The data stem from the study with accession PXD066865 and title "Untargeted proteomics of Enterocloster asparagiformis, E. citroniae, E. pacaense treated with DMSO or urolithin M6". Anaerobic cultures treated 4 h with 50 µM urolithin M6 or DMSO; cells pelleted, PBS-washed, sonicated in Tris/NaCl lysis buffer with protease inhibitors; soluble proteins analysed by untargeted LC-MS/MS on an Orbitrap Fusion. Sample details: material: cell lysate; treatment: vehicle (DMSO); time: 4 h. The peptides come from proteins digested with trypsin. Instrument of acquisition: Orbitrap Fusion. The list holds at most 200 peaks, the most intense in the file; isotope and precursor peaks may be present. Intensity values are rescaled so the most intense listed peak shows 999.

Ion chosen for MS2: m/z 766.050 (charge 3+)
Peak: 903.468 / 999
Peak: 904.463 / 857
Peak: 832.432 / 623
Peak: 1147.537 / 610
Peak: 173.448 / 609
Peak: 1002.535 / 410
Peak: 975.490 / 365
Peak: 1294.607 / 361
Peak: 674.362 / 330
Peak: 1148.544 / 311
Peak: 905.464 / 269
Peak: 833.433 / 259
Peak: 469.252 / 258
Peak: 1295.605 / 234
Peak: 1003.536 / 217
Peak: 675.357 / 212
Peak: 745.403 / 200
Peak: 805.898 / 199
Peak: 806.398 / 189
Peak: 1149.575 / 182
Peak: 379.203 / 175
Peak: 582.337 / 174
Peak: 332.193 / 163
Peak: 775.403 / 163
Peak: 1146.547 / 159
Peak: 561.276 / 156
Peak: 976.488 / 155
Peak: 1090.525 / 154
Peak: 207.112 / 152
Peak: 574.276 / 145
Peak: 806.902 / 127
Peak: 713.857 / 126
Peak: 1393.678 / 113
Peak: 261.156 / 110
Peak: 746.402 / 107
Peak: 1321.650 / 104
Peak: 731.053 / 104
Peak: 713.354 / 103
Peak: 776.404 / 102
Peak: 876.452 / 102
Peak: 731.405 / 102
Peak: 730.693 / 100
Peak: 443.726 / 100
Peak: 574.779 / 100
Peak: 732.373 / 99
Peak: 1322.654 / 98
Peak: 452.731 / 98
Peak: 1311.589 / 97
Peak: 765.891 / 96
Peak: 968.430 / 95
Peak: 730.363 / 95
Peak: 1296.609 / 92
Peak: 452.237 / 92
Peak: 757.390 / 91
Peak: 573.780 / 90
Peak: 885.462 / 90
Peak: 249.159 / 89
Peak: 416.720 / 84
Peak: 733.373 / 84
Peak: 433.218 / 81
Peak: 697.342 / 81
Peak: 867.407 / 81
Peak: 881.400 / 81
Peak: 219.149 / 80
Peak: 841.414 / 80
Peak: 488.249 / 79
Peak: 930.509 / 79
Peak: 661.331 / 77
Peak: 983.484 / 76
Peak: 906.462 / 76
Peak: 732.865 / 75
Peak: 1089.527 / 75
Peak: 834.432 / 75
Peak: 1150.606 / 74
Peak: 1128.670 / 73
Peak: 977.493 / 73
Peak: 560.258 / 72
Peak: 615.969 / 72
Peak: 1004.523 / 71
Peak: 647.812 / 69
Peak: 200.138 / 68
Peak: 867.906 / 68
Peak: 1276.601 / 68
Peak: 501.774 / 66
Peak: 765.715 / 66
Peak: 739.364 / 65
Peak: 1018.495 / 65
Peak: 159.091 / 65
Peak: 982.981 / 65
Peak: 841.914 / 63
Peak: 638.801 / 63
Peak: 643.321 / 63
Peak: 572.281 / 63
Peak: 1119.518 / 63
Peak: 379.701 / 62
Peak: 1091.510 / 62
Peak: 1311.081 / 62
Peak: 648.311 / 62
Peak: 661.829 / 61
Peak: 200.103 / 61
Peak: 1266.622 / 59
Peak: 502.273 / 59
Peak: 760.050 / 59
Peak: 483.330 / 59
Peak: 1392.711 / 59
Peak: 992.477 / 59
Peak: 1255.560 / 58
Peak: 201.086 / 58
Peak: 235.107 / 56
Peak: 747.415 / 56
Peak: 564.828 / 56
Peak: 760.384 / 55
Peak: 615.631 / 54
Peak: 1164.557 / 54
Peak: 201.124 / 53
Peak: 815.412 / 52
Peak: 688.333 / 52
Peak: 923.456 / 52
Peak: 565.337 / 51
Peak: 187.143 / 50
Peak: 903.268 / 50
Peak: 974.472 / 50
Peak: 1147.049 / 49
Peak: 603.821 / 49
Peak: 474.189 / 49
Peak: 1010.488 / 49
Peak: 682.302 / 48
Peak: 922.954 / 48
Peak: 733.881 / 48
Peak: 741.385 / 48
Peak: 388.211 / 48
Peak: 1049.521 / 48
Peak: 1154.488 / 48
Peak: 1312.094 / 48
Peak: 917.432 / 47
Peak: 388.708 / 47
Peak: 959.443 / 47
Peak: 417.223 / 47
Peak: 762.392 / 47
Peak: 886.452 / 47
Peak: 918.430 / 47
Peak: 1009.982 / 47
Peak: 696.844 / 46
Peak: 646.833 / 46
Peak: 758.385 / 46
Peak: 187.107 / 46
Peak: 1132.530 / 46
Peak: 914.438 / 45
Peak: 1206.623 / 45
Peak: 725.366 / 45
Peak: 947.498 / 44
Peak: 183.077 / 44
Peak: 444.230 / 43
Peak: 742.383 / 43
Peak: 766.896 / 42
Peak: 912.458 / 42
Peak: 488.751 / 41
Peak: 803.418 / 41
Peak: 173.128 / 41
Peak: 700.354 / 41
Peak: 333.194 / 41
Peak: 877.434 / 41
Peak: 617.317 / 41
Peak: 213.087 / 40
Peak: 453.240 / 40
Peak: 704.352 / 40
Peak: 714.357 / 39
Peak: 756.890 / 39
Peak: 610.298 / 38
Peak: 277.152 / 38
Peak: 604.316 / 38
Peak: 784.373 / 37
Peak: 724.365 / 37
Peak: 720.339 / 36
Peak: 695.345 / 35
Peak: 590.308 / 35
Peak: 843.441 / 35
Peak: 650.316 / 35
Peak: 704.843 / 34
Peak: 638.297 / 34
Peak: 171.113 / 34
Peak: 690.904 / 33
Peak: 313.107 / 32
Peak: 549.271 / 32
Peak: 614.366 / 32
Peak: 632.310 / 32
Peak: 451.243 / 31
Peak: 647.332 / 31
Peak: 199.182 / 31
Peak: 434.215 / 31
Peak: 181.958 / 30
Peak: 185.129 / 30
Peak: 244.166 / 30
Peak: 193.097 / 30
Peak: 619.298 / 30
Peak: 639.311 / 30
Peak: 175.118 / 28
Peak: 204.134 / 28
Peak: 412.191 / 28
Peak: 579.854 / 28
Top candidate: RFEQITEAN(+0.98)GFVASYIHAGGK (99%)
Theoretical neutral mass: 2295.1284 Da | Share of listed intensity explained: 61% | Cleavages seen: 17 of 20 | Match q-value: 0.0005 | Order not shown by the fragments: R1-E3, G20-K21
Peak labels:
171.11: int. VA
183.08: int. EA-H2O
187.11: y2-NH3+
201.09: int. EA
204.13: y2+
249.16: int. YI-CO
261.16: y3+
277.15: int. YI
332.19: y4+
333.19: y4+ M+1
379.20: b6-H2O++
379.70: b6-H2O++ M+1
388.21: b6++
416.72: y8++
417.22: y8++ M+1
433.22: b3+
443.73: b7-H2O++
444.23: b7-H2O++ M+1
452.24: y9++
452.73: b7++
469.25: y5+
488.25: b8++
488.75: b8++ M+1
501.77: y10++
502.27: y10++ M+1
561.28: b4+
574.28: b10++
574.78: b10++ M+1
582.34: y6+
603.82: y12++
638.80: b11-H2O++
647.81: b11++
648.31: b11++ M+1
661.33: y13++
661.83: y13++ M+1
674.36: b5+
688.33: b12-H2O++
696.84: y14++
697.34: b12++
732.87: b13++
733.37: b13++ M+1
733.88: b13++ M+2
745.40: y7+
746.40: y7+ M+1
747.42: a6+
757.39: b6-H2O+
760.05: parent-H2O+++
760.38: parent-H2O+++ M+1
775.40: b6+
776.40: b6+ M+1
815.41: y8-NH3+
832.43: y8+
833.43: y8+ M+1
834.43: y8+ M+2
885.46: y9-H2O+
886.45: b7-H2O+
903.47: y9+
904.46: y9+ M+1
905.46: y9+ M+2
906.46: y9+ M+3
914.44: b16++
947.50: a8+
974.47: b17-NH3++
975.49: b8+
976.49: b8+ M+1
977.49: b8+ M+2
982.98: b17++
983.48: b17++ M+1
1002.54: y10+
1003.54: y10+ M+1
1009.98: b18-NH3++
1010.49: b18-NH3++ M+1
1018.50: b18++
1090.53: b9+
1147.54: b10+
1148.54: b10+ M+1
1206.62: y12+
1276.60: b11-H2O+
1294.61: b11+
1295.61: b11+ M+1
1296.61: b11+ M+2
1321.65: y13+
1322.65: y13+ M+1
1392.71: y14+
1393.68: b12+